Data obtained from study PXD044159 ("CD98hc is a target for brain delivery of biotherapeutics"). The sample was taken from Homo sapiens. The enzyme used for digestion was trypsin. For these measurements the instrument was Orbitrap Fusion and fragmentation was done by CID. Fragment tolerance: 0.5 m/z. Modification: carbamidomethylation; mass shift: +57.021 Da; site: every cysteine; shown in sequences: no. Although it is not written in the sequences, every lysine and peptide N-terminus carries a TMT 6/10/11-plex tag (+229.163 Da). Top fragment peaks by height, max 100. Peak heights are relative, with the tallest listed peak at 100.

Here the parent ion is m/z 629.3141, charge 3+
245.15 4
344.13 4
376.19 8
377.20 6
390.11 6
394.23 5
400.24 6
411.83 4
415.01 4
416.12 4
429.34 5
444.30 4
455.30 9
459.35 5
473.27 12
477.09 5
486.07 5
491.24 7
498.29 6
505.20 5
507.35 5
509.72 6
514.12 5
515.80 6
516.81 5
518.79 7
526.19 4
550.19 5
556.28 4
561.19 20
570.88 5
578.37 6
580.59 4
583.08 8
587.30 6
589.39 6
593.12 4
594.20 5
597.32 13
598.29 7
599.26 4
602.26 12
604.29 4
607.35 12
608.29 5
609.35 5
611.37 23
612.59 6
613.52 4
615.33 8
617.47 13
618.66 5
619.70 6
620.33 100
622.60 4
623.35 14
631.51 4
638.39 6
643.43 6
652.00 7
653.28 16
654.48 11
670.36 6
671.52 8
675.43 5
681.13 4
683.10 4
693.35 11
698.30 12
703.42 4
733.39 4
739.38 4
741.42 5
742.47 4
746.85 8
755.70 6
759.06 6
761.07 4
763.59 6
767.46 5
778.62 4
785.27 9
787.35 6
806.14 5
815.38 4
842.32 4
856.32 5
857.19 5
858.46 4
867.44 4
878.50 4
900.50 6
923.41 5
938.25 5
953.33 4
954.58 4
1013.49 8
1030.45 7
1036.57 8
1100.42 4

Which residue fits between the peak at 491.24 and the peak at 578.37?
They sit 87.13 apart, and that matches serine (S) (residue mass 87.03).

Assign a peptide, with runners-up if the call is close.
AVGGICQDYDSDK (0.99)

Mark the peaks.
376.19 -> y1 | 400.24 -> b2 | 473.27 -> y2-H2O | 491.24 -> y2 | 561.19 -> y3-NH3 | 578.37 -> y3 | 597.32 -> b9++ | 623.35 -> precursor-H2O+++ | 693.35 -> y4 | 698.30 -> b11++ | 787.35 -> b6 | 856.32 -> y5 | 1013.49 -> b8-NH3 | 1030.45 -> b8

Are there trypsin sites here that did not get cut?
Zero.